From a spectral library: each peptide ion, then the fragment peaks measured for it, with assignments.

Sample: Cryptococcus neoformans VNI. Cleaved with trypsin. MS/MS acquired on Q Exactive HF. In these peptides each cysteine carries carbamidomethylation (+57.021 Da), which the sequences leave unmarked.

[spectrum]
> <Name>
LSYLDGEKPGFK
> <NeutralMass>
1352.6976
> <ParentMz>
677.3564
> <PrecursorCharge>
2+
	70.066 [0.07] (imm(P))
	72.081 [0.27]
	84.081 [0.08] (imm(K-NH3))
	86.097 [0.66] (imm(L/I))
	120.081 [0.04] (imm(F))
	129.102 [0.40] (y1-H2O)
	130.086 [0.06] (y1-NH3)
	136.075 [1.00] (imm(Y))
	143.118 [0.18]
	147.113 [0.24] (y1)
	155.118 [0.04]
	157.133 [0.09]
	171.112 [0.24]
	173.128 [0.19] (a2)
	183.113 [0.04] (b2-H2O)
	185.128 [0.10]
	201.087 [0.05]
	201.123 [0.38] (b2)
	212.103 [0.05]
	216.097 [0.04]
	223.107 [0.05] (int(SY-CO))
	228.134 [0.07]
	229.118 [0.04] (int(LD))
	243.108 [0.04]
	249.159 [0.15]
	251.102 [0.07] (int(SY))
	277.154 [0.09] (y2-NH3)
	285.155 [0.06]
	286.114 [0.04]
	289.161 [0.09]
	314.181 [0.05]
	346.175 [0.73] (b3-H2O)
	351.202 [0.04] (y3)
	364.186 [0.50] (b3)
	371.203 [0.05]
	392.180 [0.15] (int(YLD))
	428.224 [0.04]
	433.182 [0.04]
	448.254 [0.51] (y4)
	449.274 [0.12] (a4)
	456.218 [0.04]
	461.202 [0.04]
	477.269 [0.11] (b4)
	479.212 [0.08] (int(SYLD))
	493.252 [0.04] (b9-H2O²⁺)
	495.765 [0.14] (y9²⁺)
	550.272 [0.21]
	575.293 [0.04]
	576.350 [0.14] (y5)
	577.297 [0.55] (y10²⁺)
	591.276 [0.05]
	591.775 [0.09]
	592.295 [0.16] (b5)
	603.288 [0.04]
	611.809 [0.04] (y11-H2O²⁺)
	620.812 [0.29] (y11²⁺)
	627.294 [0.06]
	667.826 [0.04]
	668.354 [0.10] (parent-H2O²⁺)
	692.347 [0.06]
	705.389 [0.05] (y6)
	749.367 [0.20]
	762.412 [0.24] (y7)
	877.441 [0.18] (y8)
Probability correct: 99%

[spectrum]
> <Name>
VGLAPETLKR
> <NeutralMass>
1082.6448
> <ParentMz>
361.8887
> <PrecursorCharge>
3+
	55.055 [0.06]
	56.050 [0.02]
	70.030 [0.01]
	70.066 [0.09] (imm(P))
	72.082 [1.00] (imm(V))
	74.061 [0.12] (imm(T))
	84.045 [0.03] (imm(E-H2O))
	84.082 [0.02] (imm(K-NH3))
	86.097 [0.43] (imm(L/I))
	110.072 [0.02]
	116.071 [0.02]
	120.081 [0.02]
	129.103 [0.08] (a2)
	141.102 [0.02] (int(AP-CO))
	143.082 [0.01]
	143.118 [0.11] (int(GL-CO))
	145.061 [0.01]
	147.113 [0.01]
	157.098 [0.09] (b2)
	157.134 [0.05] (int(LA-CO))
	161.092 [0.05]
	169.098 [0.02] (int(AP))
	171.113 [0.19] (int(GL))
	171.121 [0.01]
	175.119 [0.07] (y1)
	185.129 [0.02] (int(LA))
	189.087 [0.03]
	197.129 [0.02]
	199.108 [0.01] (int(PE-CO))
	199.181 [0.04]
	213.648 [0.12]
	225.099 [0.01]
	227.103 [0.03] (int(PE))
	242.150 [0.06] (int(GLA))
	256.167 [0.01]
	270.182 [0.01] (b3)
	370.707 [0.04]
	372.225 [0.25] (y6²⁺)
	403.231 [0.02]
	407.743 [0.10] (y7²⁺)
	414.274 [0.03]
	448.753 [0.02]
	464.287 [0.02] (y8²⁺)
	492.266 [0.03]
	492.798 [0.05] (y9²⁺)
	493.775 [0.02]
	511.327 [0.02]
	516.316 [0.03]
	517.347 [0.04] (y4)
	646.391 [0.02] (y5)
	653.373 [0.01]
	740.408 [0.01]
	743.442 [0.10] (y6)
	814.481 [0.01] (y7)
Probability correct: 99%

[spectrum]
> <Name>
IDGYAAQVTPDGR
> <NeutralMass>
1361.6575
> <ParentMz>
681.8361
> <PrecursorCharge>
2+
	69.071 [0.03]
	72.081 [0.02] (imm(V))
	86.097 [0.56] (imm(L/I))
	101.071 [0.03] (imm(Q))
	129.102 [0.08]
	136.076 [0.17] (imm(Y))
	175.119 [0.05] (y1)
	183.113 [0.03]
	185.128 [0.02]
	193.097 [0.11] (int(GY-CO))
	200.103 [0.03] (int(AQ))
	201.123 [0.12] (a2)
	212.995 [0.03]
	213.006 [0.40]
	221.092 [0.08] (int(GY))
	229.118 [0.31] (b2)
	232.140 [0.47] (y2)
	235.108 [0.04] (int(YA))
	271.140 [0.05] (int(AAQ))
	286.139 [0.41] (b3)
	292.129 [0.18] (int(GYA))
	299.171 [0.02] (int(AQV))
	300.155 [0.04]
	308.123 [0.03]
	318.109 [0.03]
	336.118 [0.21] (int(DGY))
	347.167 [0.05] (y3)
	357.176 [0.03]
	363.166 [0.09] (int(GYAA))
	370.208 [0.04] (int(AAQV))
	379.164 [0.02]
	389.145 [0.10]
	403.197 [0.23]
	404.180 [0.02]
	407.156 [0.58] (int(DGYA))
	421.207 [0.46] (a4)
	444.220 [1.00] (y4)
	449.202 [0.16] (b4)
	460.183 [0.11]
	475.218 [0.07]
	478.193 [0.25]
	492.245 [0.14] (a5)
	501.241 [0.04]
	502.228 [0.05] (b5-H2O)
	520.239 [0.10] (b5)
	528.246 [0.02] (y5-NH3)
	545.267 [0.95] (y5)
	563.282 [0.06] (a6)
	573.267 [0.05] (b6-H2O)
	590.295 [0.03]
	591.276 [0.12] (b6)
	606.251 [0.09]
	608.306 [0.03]
	644.336 [0.54] (y6)
	673.330 [0.04]
	691.341 [0.03] (a7)
	702.309 [0.02] (b7-NH3)
	705.317 [0.03]
	719.334 [0.09] (b7)
	755.366 [0.04] (y7-NH3)
	772.393 [0.29] (y7)
	818.400 [0.04] (b8)
	843.431 [0.21] (y8)
	914.470 [0.12] (y9)
Probability correct: 99%